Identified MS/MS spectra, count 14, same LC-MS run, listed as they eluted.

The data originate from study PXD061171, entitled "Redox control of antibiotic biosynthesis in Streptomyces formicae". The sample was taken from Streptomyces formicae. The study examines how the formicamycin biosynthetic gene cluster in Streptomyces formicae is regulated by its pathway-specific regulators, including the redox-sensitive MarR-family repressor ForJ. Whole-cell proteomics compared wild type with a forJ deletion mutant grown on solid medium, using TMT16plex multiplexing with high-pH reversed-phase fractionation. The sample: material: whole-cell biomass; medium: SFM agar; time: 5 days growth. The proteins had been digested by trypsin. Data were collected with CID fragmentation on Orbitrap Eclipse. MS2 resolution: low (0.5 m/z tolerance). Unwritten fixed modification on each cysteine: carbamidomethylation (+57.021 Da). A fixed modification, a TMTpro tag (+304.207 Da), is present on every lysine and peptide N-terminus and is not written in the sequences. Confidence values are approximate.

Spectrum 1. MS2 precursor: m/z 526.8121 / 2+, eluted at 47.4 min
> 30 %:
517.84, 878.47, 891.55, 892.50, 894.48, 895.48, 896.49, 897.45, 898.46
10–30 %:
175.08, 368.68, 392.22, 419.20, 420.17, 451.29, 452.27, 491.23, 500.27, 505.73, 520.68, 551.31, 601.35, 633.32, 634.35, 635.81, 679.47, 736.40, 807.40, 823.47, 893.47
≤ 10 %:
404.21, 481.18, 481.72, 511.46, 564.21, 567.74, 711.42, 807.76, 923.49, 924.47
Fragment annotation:
175.08,y1
601.35,y6
452.27,b1
551.31,b2
679.47,b3
736.40,b4
807.40,b5
878.47,b6
517.84,prec-H2O^2
Peptide: FVQGAAR (firm)
Molecular formula: C41[13C]7H78N12[15N]2O12 | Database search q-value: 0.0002 | Organism: Streptomyces formicae

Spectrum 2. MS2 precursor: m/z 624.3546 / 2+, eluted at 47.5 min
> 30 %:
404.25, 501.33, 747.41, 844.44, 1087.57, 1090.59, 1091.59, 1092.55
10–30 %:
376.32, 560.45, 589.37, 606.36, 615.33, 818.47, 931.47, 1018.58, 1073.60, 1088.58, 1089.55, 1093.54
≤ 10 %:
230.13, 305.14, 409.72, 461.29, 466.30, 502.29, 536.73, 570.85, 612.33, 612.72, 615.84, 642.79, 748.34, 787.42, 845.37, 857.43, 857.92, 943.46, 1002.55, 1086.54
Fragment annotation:
501.33,y5
787.42,y9
844.44,y10
404.25,b1
461.29,b2
747.41,b6
818.47,b7
931.47,b8
1002.55,b9
1073.60,b10
376.32,a1
615.33,prec-H2O^2
502.29,y5+i
748.34,b6+i
845.37,y10+i
Peptide: VGGGGDALAAR (firm)
Molecular formula: C46[13C]7H91N15[15N]2O17 | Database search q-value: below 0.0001 | Organism: Streptomyces formicae

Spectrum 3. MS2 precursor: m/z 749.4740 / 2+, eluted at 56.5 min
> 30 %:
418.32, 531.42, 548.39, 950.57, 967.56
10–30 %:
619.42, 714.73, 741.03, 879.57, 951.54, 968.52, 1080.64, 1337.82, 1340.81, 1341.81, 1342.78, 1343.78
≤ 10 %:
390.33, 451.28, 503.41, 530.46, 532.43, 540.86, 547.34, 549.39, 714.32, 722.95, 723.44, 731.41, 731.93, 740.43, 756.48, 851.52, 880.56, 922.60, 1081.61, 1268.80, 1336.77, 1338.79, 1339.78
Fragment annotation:
451.28,y1
548.39,y2
619.42,y3
756.48,y4
967.56,y6
1080.64,y7
540.86,y7^2
418.32,b1
531.42,b2
879.57,b5
950.57,b6
530.46,y2-H2O
390.33,a1
503.41,a2
851.52,a5
922.60,a6
740.43,prec-H2O^2
532.43,b2+i
549.39,y2+i
880.56,b5+i
951.54,b6+i
968.52,y6+i
1081.61,y7+i
Peptide: LLPNHAPK (firm)
Molecular formula: C57[13C]14H118N14[15N]4O16 | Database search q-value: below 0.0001

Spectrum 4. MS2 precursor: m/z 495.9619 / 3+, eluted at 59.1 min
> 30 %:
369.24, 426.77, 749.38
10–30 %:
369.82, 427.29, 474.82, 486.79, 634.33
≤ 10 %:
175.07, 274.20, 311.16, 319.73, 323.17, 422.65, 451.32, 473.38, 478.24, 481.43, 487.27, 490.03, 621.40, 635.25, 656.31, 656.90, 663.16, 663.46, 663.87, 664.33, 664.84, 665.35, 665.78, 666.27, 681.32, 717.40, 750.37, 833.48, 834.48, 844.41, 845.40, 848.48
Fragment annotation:
175.07,y1
319.73,y5^2
369.24,y6^2
426.77,y7^2
634.33,b3
749.38,b4
848.48,b5
473.38,b6^2
635.25,b3+i
750.37,b4+i
Peptide: TLDDVPRPLR (good)
Molecular formula: C59[13C]7H113N17[15N]2O19 | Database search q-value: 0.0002 | Organism: Streptomyces formicae

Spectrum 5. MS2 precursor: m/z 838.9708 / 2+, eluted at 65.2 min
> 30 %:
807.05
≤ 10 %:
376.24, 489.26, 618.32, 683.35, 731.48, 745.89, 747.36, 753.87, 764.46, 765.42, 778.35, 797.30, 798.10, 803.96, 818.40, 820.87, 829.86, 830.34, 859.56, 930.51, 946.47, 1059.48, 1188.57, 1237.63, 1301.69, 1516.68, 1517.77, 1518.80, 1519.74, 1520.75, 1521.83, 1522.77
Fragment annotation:
747.36,y6
818.40,y7
1059.48,y9
1188.57,y10
1301.69,y11
376.24,b1
618.32,b3
731.48,b4
859.56,b5
930.51,b6
829.86,prec-H2O^2
Peptide: ALELQAPTVM[Oxidation]QR (firm)
Molecular formula: C66[13C]7H126N18[15N]2O22S | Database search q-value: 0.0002 | Organism: Streptomyces formicae

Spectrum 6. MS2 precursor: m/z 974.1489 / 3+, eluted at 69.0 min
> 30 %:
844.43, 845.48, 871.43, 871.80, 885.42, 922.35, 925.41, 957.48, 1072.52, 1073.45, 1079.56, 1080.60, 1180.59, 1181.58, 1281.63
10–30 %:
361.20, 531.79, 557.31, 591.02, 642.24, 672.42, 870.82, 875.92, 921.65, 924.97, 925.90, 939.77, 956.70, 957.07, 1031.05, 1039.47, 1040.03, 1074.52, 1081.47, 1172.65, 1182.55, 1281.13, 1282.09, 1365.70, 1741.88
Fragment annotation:
361.20,y3
557.31,y5
672.42,y6
844.43,y8
957.48,y9
1072.52,y10
870.82,y16^2
921.65,y17^2
1079.56,b8
1180.59,b9
591.02,b9^2
875.92,b14^2
925.41,b15^2
1039.47,b17^2
1080.60,b8+i
Peptide: ADGSTETLTPTDQQVDLGDDPVSVR (good)
Molecular formula: C115[13C]7H199N31[15N]2O49 | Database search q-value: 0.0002 | Organism: Streptomyces formicae

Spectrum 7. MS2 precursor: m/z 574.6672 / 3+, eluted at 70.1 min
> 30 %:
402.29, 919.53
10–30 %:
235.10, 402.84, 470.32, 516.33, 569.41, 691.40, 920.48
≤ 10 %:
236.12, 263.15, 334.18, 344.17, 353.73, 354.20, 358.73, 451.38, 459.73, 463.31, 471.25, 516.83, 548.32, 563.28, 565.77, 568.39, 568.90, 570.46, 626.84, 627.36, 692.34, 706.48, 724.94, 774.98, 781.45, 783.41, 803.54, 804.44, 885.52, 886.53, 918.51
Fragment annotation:
470.32,y4
569.41,y5
706.48,y6
353.73,y6^2
803.54,y7
402.29,y7^2
918.51,y8
516.33,y9^2
463.31,b2
691.40,b4
919.53,b6
626.84,b9^2
471.25,y4+i
570.46,y5+i
692.34,b4+i
920.48,b6+i
Peptide: SAIDLDPHVPVVR (firm)
Molecular formula: C71[13C]7H129N19[15N]2O22 | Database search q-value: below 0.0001 | Organism: Streptomyces formicae

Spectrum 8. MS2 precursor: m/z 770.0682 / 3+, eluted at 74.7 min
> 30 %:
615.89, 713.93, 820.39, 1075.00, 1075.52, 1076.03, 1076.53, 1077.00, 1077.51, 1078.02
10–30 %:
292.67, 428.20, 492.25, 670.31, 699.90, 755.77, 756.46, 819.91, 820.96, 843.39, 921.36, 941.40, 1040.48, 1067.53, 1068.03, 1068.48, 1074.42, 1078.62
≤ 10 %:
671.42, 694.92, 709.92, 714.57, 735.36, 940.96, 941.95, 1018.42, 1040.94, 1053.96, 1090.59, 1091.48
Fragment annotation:
428.20,y4
292.67,y5^2
1074.42,y9
820.39,y15^2
921.36,y17^2
670.31,b3
1090.59,b7
941.40,b14^2
1018.42,b16^2
1068.03,b17^2
843.39,y7-NH3
671.42,b3+i
Peptide: YSDFTTASGTLFERPGVR (good)
Molecular formula: C97[13C]7H159N25[15N]2O32 | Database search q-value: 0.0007 | Organism: Streptomyces formicae

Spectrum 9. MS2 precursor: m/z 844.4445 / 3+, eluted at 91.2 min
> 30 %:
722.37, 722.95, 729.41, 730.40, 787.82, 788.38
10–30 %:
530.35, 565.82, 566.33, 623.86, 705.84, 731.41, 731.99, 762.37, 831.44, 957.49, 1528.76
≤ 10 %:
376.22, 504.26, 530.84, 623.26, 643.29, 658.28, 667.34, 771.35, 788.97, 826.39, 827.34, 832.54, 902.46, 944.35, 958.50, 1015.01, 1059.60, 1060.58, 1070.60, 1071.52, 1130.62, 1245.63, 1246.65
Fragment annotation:
504.26,y4
729.41,y7
957.49,y9
1070.60,y10
376.22,b1
831.44,b6
1059.60,b8
530.35,b8^2
1130.62,b9
565.82,b9^2
1245.63,b10
623.26,b10^2
667.34,b11^2
788.38,b13^2
902.46,b15^2
1015.01,b18^2
826.39,y8-H2O
722.37,b12-H2O^2
730.40,y7+i
958.50,y9+i
1060.58,b8+i
1246.65,b10+i
Peptide: AADLGVDLADSELIDPGASELR (good)
Molecular formula: C102[13C]7H180N26[15N]2O40 | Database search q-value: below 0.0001 | Organism: Streptomyces formicae

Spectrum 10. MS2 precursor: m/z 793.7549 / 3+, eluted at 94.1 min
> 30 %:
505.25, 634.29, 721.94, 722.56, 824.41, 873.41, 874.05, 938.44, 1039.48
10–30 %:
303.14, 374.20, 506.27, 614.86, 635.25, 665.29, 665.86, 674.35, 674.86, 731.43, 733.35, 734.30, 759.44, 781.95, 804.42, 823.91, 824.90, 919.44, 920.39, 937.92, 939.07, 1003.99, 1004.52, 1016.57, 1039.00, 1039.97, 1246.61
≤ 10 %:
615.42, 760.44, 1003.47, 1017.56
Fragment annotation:
303.14,y2
374.20,y3
505.25,y4
634.29,y5
733.35,y6
804.42,y7
919.44,y8
759.44,b4
1016.57,b7
1246.61,b9
674.86,b10^2
824.41,b13^2
873.41,b14^2
938.44,b15^2
1003.99,b16^2
1039.48,b17^2
614.86,b9-H2O^2
721.94,b11-H2O^2
506.27,y4+i
635.25,y5+i
734.30,y6+i
760.44,b4+i
1017.56,b7+i
Peptide: VNQIGSLTETLDAVEMAQR (firm)
Molecular formula: C94[13C]7H172N26[15N]2O35S | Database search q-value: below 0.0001 | Organism: Streptomyces formicae

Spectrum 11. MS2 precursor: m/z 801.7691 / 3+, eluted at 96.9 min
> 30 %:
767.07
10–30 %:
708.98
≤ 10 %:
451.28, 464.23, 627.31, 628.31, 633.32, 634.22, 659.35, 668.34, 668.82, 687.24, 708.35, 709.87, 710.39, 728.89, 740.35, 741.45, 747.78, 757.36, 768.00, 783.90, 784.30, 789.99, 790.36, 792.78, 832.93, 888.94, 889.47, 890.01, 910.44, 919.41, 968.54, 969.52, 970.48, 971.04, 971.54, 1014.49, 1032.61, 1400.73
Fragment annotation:
464.23,y4
627.31,y5
740.35,y6
910.44,y8
919.41,b5
1032.61,b6
668.34,b9^2
889.47,b14^2
971.04,b15^2
767.07,b12-H2O^2
Peptide: QYPIILTDSGTGLLYSAMR (good)
Molecular formula: C102[13C]7H176N24[15N]2O32S | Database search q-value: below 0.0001

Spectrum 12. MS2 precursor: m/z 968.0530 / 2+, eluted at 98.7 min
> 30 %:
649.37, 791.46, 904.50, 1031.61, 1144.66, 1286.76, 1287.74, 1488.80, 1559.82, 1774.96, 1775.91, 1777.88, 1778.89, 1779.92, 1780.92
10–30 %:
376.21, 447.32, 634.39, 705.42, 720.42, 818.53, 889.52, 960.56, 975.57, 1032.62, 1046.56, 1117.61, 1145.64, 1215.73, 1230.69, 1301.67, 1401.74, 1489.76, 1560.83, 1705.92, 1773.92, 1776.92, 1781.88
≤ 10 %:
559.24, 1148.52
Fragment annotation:
634.39,y6
705.42,y7
818.53,y8
889.52,y9
960.56,y10
1031.61,y11
1144.66,y12
1215.73,y13
1286.76,y14
1401.74,y15
1488.80,y16
1559.82,y17
376.21,b1
447.32,b2
649.37,b4
720.42,b5
791.46,b6
904.50,b7
975.57,b8
1046.56,b9
1117.61,b10
1230.69,b11
1301.67,b12
559.24,y5-H2O
1032.62,y11+i
1145.64,y12+i
1287.74,y14+i
1489.76,y16+i
1560.83,y17+i
Peptide: AASDAALAAALAGGVVFR (firm)
Molecular formula: C80[13C]7H144N22[15N]2O25 | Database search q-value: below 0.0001 | Organism: Streptomyces formicae

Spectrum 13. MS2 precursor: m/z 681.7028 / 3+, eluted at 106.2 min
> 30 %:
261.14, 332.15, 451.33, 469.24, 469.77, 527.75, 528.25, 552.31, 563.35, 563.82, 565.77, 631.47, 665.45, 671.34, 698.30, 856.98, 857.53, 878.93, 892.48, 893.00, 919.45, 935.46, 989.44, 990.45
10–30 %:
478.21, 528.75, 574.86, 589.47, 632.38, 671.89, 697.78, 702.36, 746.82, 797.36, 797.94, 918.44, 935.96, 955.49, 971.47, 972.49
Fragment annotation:
631.47,y5
702.36,y6
918.44,y8
989.44,y9
955.49,b6
563.35,b8^2
671.34,b10^2
878.93,b14^2
935.46,b15^2
971.47,y9-H2O
697.78,b11-H2O^2
972.49,y9-H2O+i
Peptide: TSLVSYVADTADDLLR (good)
Molecular formula: C83[13C]7H148N20[15N]2O31 | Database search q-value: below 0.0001 | Organism: Streptomyces formicae

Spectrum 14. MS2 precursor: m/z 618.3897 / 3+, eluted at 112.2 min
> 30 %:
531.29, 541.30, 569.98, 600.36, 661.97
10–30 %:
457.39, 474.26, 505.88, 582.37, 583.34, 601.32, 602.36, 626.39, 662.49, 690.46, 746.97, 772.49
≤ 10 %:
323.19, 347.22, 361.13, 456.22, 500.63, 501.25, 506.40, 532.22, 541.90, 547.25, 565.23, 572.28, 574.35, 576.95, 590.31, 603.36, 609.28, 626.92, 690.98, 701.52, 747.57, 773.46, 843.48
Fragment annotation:
361.13,y3
474.26,y4
531.29,y5
602.36,y6
772.49,y8
843.48,y9
576.95,y12^2
701.52,b4
505.88,b7^2
541.30,b8^2
569.98,b9^2
626.39,b10^2
661.97,b11^2
746.97,b13^2
456.22,y4-H2O
457.39,b2-H2O or y4-NH3
532.22,y5+i
603.36,y6+i
773.46,y8+i
Peptide: AVLLPLVAGLAGLDAR (good)
Molecular formula: C79[13C]7H150N20[15N]2O22 | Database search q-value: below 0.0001 | Organism: Streptomyces formicae